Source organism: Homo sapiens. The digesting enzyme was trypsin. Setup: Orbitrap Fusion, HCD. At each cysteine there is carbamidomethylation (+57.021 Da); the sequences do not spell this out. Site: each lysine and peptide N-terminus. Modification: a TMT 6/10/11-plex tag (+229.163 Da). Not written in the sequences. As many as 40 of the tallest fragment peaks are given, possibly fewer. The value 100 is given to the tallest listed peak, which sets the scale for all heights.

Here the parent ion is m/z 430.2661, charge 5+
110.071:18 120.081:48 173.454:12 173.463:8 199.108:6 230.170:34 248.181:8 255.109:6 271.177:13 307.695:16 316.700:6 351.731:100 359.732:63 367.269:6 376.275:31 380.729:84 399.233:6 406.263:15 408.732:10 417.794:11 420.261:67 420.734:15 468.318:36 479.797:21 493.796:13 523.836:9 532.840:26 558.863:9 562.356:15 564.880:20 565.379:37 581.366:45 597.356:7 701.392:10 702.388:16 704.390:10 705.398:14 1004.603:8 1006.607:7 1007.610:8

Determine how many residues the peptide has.
It has 10 residues.

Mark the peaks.
y1 +K at 376.275, y2^2+ +K at 367.269, y3^2+ +T at 417.794, y4^2+ +T at 468.318, y5^2+ +E at 532.840, y6^2+ +P at 581.366, b2^2+ +KD at 351.731, b3^2+ +H at 420.261, b4^2+ +F at 493.796, y5-H2O^2+ at 523.836, H immonium at 110.071, F immonium at 120.081, intact tag at 230.170

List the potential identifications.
{"KDHFPETTKK": "99%"}

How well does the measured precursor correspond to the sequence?
The mass error is +0.9 ppm, as the calculated m/z is 430.2657.

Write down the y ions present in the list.
y1, y2, y3, y4, y5 and y6.

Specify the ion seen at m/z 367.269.
Identity of m/z 367.269: y2^2+ - the last 2 residues (KK), charge 2+.

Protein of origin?
EF-hand calcium-binding domain-containing protein 5 (EFCAB5, A4FU69), residues 727 to 736.